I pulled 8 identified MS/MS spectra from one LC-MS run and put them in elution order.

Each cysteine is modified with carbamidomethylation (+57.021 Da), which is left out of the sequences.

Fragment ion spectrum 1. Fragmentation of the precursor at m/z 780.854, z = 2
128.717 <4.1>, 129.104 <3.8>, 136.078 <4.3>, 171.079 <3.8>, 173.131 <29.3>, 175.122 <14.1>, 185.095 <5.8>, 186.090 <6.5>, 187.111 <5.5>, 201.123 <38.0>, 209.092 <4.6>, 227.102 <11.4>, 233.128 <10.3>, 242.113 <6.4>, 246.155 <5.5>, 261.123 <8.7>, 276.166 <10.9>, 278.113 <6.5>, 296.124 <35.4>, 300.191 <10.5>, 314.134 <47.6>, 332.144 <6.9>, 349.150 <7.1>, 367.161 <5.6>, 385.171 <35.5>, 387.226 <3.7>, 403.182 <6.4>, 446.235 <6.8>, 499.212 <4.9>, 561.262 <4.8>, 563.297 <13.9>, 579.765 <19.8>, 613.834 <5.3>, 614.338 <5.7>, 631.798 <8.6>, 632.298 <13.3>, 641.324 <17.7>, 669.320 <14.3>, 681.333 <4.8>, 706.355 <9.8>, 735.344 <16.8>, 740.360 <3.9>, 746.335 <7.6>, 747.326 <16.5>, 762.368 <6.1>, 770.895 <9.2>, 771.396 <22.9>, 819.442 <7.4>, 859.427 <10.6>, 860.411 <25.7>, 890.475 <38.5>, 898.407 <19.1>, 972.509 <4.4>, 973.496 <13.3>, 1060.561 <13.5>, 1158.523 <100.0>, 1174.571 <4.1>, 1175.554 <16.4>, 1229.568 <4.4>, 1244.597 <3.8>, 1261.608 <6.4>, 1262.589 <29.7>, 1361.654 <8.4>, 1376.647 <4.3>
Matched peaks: 136.078 immonium Y; 227.102 b2-H2O; 314.134 b3-H2O; 332.144 b3; 385.171 b4-H2O; 403.182 b4; 563.297 y5; 579.765 y10(2+); 735.344 y7; 898.407 y8; 1158.523 y10; 1229.568 y11
Proposed peptide: [Acetyl]-TTSAPYYGDSAVMR [0.90]
Elemental formula: C67H101N17O24S | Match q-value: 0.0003
Further peaks fit a co-eluting peptide: SIVSNSIINADAEAR (2+), giving 201.123 b2; 246.155 y2; 300.191 b3; 387.226 b4; 446.235 y4; 561.262 y5; 632.298 y6; 859.427 y8; 972.509 y9

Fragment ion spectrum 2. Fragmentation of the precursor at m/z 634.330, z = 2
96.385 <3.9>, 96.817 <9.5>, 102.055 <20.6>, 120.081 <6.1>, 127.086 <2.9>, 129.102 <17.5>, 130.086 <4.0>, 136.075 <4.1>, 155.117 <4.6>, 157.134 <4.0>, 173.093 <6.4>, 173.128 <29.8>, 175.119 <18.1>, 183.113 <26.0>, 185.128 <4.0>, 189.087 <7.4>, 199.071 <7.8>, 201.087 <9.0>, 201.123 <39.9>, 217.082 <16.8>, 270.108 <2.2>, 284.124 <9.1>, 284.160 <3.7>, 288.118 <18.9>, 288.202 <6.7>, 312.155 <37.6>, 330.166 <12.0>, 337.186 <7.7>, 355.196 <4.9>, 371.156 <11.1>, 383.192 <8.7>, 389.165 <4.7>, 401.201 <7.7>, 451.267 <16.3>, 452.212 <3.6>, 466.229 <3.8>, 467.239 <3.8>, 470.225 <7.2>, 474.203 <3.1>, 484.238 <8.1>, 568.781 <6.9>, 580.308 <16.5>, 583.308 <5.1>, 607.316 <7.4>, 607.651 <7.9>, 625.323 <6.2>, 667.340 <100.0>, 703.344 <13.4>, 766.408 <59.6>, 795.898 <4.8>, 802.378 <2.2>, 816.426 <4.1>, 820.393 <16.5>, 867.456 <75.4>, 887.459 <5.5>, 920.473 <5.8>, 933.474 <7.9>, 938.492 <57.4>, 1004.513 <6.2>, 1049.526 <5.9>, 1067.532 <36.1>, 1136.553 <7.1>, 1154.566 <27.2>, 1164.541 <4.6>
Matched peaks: 102.055 immonium E; 136.075 immonium Y; 173.093 int(AT); 173.128 a2; 175.119 y1; 183.113 b2-H2O; 189.087 int(SE-CO); 199.071 int(SE-H2O); 201.087 int(EA); 201.123 b2; 217.082 int(SE); 270.108 int(SEA-H2O); 288.118 int(SEA); 288.202 y2; 312.155 b3-H2O; 330.166 b3; 383.192 b4-H2O; 389.165 int(SEAT); 401.201 b4; 451.267 y3; 484.238 b5-H2O; 568.781 y10-H2O(2+); 580.308 y4; 583.308 b6-H2O; 625.323 precursor-H2O(2+); 667.340 y5; 766.408 y6; 867.456 y7; 938.492 y8; 1049.526 y9-H2O; 1067.532 y9; 1136.553 y10-H2O; 1154.566 y10
Proposed peptide: LSEATVSEYLR [0.99]
Elemental formula: C55H90N14O20 | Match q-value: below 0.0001

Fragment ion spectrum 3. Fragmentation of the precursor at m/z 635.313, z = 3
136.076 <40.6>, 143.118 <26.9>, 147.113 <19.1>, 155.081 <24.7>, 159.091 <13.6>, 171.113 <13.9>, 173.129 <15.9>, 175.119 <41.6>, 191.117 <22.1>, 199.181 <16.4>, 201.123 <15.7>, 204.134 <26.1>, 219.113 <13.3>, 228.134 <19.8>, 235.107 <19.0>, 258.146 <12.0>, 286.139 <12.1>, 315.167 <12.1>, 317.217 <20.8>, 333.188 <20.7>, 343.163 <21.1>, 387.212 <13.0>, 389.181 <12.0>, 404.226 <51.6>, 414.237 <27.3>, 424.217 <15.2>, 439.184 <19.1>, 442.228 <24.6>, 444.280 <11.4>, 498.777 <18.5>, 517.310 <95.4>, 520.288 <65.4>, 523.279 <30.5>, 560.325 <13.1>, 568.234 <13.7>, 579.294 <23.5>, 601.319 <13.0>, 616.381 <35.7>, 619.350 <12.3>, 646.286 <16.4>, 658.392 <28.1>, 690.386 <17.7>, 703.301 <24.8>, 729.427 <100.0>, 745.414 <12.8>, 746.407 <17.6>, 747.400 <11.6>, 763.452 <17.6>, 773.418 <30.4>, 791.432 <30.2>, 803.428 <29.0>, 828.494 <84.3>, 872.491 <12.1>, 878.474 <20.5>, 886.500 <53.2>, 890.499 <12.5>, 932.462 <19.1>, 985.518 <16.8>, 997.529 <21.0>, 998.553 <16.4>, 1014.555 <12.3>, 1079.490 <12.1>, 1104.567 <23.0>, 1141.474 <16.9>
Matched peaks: 175.119 y1; 333.188 y3; 389.181 b3; 404.226 y4; 439.184 int(PPED); 517.310 y5; 601.319 y11(2+); 616.381 y6; 646.286 b5; 703.301 b6; 763.452 y7; 878.474 y8; 1104.567 y10; 1141.474 b10
Proposed peptide: M[Oxidation]LQQEGPPEDFVIATGR [0.99]
Elemental formula: C82H130N22O28S | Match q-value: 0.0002

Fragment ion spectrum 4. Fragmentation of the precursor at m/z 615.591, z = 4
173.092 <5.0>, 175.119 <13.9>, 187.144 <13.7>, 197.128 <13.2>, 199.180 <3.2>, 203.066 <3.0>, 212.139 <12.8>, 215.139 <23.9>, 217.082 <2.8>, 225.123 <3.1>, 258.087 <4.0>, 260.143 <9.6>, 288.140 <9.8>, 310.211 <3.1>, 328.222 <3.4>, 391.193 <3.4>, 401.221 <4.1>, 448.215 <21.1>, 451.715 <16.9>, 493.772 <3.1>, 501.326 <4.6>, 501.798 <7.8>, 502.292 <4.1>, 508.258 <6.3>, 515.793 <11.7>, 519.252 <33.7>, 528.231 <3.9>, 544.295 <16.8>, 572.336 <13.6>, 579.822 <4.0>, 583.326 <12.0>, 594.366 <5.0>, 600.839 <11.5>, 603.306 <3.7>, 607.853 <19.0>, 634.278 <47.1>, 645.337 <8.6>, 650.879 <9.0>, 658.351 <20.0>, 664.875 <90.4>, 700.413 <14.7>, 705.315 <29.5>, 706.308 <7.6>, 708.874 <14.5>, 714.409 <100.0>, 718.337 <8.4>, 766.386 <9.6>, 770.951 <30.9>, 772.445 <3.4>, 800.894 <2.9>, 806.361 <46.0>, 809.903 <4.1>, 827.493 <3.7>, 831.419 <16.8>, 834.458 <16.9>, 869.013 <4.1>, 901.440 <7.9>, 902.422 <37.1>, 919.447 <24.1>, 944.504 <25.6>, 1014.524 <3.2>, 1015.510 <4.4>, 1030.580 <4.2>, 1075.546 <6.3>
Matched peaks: 173.092 int(AT); 175.119 y1; 187.144 int(LT-CO); 197.128 int(PV); 215.139 int(LT); 217.082 int(TD); 310.211 int(PVL); 328.222 int(LLT); 391.193 y3; 448.215 y4; 451.715 y9-NH3(2+); 508.258 y10-NH3(2+); 515.793 b10(2+); 519.252 y5; 572.336 b11(2+); 607.853 b12(2+); 634.278 y6; 664.875 b13(2+); 705.315 y7; 714.409 b14(2+); 770.951 b15(2+); 806.361 y8; 827.493 b16(2+); 834.458 b8; 869.013 b17-H2O(2+); 901.440 y9-H2O; 902.422 y9-NH3; 919.447 y9; 1014.524 y10-H2O; 1015.510 y10-NH3; 1030.580 b10
Proposed peptide: AVATRPTHPVLANVLLTADAGTDR [0.99]
Elemental formula: C106H179N33O34 | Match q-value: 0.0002

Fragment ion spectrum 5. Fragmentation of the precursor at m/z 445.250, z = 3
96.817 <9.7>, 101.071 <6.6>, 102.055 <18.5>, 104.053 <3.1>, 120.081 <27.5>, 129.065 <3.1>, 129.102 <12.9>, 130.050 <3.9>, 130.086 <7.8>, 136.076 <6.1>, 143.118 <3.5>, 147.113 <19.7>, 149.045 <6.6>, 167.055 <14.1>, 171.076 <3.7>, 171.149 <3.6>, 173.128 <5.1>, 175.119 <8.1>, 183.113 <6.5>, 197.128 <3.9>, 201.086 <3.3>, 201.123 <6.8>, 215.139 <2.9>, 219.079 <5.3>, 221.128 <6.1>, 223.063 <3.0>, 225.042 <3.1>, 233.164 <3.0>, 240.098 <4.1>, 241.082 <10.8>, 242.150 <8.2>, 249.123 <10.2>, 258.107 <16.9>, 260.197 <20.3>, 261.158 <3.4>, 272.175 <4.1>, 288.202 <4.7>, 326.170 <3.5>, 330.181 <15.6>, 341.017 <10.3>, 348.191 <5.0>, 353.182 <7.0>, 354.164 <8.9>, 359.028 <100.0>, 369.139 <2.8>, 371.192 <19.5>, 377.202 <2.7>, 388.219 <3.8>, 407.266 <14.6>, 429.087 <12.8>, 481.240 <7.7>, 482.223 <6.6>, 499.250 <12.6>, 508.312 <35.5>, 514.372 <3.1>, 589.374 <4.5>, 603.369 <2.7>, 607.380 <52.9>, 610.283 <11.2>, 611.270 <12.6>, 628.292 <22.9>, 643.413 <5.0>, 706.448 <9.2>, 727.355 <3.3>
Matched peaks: 101.071 a1; 102.055 immonium E; 120.081 immonium F; 129.102 y1-H2O; 130.086 y1-NH3; 147.113 y1; 173.128 int(VT-CO); 183.113 int(VT-H2O); 201.123 int(VT); 221.128 int(TF-CO); 233.164 int(FL-CO); 240.098 b2-H2O; 241.082 b2-NH3; 242.150 int(LQ); 249.123 int(TF); 258.107 b2; 260.197 y2; 261.158 int(FL); 330.181 int(VTF-H2O); 348.191 int(VTF); 353.182 b3-H2O; 354.164 b3-NH3; 371.192 b3; 407.266 y3; 481.240 b4-H2O; 482.223 b4-NH3; 499.250 b4; 508.312 y4; 589.374 y5-H2O; 607.380 y5; 610.283 b5-H2O; 611.270 b5-NH3; 628.292 b5; 706.448 y6; 727.355 b6
Proposed peptide: QELQEVVTFLK [0.99]
Elemental formula: C61H100N14O19 | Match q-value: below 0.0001

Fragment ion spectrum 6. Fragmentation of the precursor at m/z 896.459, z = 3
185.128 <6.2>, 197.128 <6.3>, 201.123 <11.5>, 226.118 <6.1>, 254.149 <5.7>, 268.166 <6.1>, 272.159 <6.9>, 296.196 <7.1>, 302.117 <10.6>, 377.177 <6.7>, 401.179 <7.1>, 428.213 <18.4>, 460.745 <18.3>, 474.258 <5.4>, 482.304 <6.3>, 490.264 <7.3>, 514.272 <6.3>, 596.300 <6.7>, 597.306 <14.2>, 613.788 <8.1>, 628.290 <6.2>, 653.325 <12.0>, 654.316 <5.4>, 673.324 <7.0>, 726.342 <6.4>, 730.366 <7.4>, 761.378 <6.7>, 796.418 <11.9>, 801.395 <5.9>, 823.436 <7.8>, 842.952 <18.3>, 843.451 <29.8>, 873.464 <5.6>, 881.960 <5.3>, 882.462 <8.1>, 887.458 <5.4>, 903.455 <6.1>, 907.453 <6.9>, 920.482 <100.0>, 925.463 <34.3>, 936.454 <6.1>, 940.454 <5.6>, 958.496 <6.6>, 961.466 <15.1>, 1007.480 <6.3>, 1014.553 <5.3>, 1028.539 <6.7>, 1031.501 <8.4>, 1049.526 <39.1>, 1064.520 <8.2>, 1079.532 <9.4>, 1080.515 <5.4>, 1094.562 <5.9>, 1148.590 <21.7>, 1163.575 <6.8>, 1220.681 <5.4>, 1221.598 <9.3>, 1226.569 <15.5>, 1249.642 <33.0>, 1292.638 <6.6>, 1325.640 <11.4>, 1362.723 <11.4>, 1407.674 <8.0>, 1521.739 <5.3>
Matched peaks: 201.123 int(SL); 226.118 int(QP); 268.166 int(PGL); 272.159 a3; 302.117 int(PGM[Oxidation]); 377.177 y3; 428.213 b4; 460.745 y8(2+); 490.264 y4; 514.272 int(PGM[Oxidation]VL); 596.300 b6; 653.325 y5; 796.418 b8; 823.436 y7; 881.960 y16(2+); 882.462 y16(2+) iso1; 903.455 y8-NH3; 907.453 b9-H2O; 920.482 y8; 925.463 b9; 1049.526 y9; 1079.532 b11; 1148.590 y10; 1226.569 b12; 1249.642 y11; 1325.640 b13; 1362.723 y12
Proposed peptide: LGEQPASLEPGM[Oxidation]VLTVEPGLYISDR [0.99]
Elemental formula: C118H191N29O40S | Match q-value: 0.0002

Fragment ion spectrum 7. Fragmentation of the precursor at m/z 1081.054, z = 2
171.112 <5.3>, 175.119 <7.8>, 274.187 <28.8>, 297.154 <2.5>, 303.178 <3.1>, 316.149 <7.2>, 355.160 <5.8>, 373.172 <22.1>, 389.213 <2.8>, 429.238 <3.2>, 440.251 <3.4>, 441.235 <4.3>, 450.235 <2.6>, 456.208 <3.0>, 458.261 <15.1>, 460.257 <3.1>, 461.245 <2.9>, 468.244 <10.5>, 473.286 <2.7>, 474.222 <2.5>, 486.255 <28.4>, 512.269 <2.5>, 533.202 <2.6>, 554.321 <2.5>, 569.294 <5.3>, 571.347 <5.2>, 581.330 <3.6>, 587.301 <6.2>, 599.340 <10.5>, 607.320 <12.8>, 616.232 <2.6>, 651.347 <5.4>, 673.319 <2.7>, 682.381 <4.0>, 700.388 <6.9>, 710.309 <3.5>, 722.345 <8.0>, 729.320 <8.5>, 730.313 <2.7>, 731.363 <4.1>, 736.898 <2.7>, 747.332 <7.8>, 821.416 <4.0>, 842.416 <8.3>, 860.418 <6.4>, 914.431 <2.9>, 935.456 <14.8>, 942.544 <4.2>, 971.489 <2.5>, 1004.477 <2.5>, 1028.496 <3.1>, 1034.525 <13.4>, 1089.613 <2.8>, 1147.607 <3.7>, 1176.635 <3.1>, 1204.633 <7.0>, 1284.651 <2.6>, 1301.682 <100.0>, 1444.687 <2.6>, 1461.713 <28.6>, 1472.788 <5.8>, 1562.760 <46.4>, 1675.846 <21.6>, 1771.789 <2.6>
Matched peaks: 171.112 b2; 175.119 y1; 274.187 y2; 316.149 int(ISD); 355.160 b4-H2O; 373.172 b4; 389.213 y3; 458.261 a5; 468.244 b5-H2O; 486.255 b5; 571.347 a6; 581.330 b6-H2O; 599.340 b6; 607.320 y5; 651.347 y12(2+); 682.381 b7-H2O; 700.388 b7; 722.345 y6; 731.363 y13(2+); 821.416 y7; 860.418 b8; 935.456 y8; 1034.525 y9; 1147.607 y10; 1204.633 y11; 1284.651 y12-NH3; 1301.682 y12; 1444.687 y13-NH3; 1461.713 y13; 1562.760 y14; 1675.846 y15
Proposed peptide: GISDIITCPGLVNVDFADVR [0.99]
Elemental formula: C94H153N25O31S | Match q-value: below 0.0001

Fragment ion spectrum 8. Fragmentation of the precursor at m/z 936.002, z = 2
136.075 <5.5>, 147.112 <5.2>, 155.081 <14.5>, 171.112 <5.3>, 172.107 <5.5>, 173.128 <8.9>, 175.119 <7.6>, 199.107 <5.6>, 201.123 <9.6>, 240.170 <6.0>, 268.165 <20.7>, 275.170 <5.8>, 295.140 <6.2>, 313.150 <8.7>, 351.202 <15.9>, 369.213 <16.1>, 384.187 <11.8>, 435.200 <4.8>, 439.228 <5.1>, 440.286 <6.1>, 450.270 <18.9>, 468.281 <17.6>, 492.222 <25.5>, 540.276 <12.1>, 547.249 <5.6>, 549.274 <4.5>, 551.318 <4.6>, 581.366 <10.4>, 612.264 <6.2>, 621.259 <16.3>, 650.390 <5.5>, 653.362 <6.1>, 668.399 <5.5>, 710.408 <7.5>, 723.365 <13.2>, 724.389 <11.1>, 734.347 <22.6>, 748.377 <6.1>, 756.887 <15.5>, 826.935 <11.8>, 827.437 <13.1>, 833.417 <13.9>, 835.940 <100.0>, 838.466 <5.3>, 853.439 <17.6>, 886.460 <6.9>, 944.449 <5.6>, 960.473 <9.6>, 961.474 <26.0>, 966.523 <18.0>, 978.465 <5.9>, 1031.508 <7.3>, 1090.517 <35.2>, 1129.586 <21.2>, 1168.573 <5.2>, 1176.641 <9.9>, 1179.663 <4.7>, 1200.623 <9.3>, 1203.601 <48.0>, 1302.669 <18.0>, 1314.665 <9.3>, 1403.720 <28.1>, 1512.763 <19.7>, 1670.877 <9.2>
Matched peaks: 147.112 y1; 155.081 int(PG); 171.112 int(GL); 173.128 a2; 199.107 int(TP); 201.123 b2; 268.165 int(PGL); 275.170 y3; 369.213 int(TPGL); 435.200 y4; 440.286 a5; 450.270 b5-H2O; 468.281 b5; 492.222 y5; 551.318 b6-H2O; 581.366 int(PGLTVL); 621.259 y6; 650.390 b7-H2O; 668.399 b7; 734.347 y7; 826.935 y16-H2O(2+); 827.437 y16-H2O(2+) iso1; 833.417 y8; 835.940 y16(2+); 886.460 y17(2+); 944.449 y9-NH3; 961.474 y9; 1090.517 y10; 1203.601 y11; 1302.669 y12; 1403.720 y13; 1670.877 y16
Proposed peptide: VTPGLTVLEQVLEGCGAK [0.99]
Elemental formula: C81H139N21O27S | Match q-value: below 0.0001

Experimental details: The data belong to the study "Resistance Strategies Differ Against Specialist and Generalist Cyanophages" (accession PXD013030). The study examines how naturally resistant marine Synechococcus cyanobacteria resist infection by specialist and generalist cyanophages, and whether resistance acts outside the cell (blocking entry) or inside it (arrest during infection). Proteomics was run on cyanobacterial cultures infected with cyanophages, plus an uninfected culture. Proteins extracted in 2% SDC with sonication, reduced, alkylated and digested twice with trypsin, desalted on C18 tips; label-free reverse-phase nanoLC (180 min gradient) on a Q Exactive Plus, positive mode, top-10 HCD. Recorded for this sample: organism: Synechococcus; treatment: uninfected. Digestion of the proteins employed trypsin. The method of fragmentation was HCD.